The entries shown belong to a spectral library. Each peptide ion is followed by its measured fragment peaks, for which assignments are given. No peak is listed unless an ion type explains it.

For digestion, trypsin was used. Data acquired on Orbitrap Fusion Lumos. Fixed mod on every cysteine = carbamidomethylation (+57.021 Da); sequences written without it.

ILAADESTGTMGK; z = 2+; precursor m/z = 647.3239
199.181 [100] [a2+]
1067.467 [96] [y11+]
996.429 [47] [y10+]
227.176 [44] [b2+]
925.398 [37] [y9+]
298.213 [19] [b3+]
129.102 [19] [y1-H2O+]
493.246 [19] [y5+]
147.113 [18] [y1+]
810.372 [17] [y8+]
594.293 [15] [y6+]
681.322 [14] [y7+]
187.107 [12] [y2-NH3+]
1180.551 [12] [y12+]
185.128 [10] [int(LA)]
258.109 [7] [int(AAD)]
157.134 [7] [int(LA-CO)]
159.076 [7] [int(TG)]
Estimated confidence: firm